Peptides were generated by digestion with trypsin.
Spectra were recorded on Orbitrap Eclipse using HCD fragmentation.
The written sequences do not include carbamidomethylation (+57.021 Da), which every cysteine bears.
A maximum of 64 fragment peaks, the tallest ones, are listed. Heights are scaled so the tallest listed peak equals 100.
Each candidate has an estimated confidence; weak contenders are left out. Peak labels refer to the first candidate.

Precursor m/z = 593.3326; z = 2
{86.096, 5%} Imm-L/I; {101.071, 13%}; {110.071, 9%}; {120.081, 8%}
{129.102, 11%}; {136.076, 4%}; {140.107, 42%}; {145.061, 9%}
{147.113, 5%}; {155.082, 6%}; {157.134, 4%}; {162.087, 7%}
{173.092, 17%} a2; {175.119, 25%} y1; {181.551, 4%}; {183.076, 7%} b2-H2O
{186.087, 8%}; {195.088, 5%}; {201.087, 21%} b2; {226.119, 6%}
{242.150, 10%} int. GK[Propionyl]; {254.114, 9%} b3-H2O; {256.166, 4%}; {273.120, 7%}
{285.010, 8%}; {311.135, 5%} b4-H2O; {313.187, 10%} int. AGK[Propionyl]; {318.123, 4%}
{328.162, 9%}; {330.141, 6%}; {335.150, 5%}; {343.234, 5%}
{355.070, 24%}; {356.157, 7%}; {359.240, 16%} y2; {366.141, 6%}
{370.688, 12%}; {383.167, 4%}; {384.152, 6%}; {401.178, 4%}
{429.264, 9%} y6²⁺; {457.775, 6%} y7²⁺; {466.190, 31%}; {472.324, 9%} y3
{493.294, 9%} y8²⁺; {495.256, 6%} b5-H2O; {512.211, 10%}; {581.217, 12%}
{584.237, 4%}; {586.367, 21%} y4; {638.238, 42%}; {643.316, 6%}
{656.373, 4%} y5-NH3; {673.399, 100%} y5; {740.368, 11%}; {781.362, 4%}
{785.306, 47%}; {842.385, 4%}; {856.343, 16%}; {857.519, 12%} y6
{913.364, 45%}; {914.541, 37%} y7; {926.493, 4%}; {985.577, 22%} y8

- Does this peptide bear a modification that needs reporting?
  Yes. Mods: propionylation on K5 and propionylation on K9.

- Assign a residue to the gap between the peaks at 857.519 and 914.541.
  Subtraction gives 57.022, which matches the residue mass of glycine (G) (57.021).

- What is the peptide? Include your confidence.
  EAAGK[Propionyl]SNLK[Propionyl]R, 0.90

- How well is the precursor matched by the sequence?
  Theoretical m/z 593.3329; mass error -0.6 ppm.

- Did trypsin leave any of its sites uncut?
  No site was missed.

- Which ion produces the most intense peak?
  Peak at m/z 673.399, assigned y5: the last 5 residues (SNLKR), charge 1+.

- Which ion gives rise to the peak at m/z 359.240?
  m/z 359.240: y2, the last 2 residues (KR), charge 1+.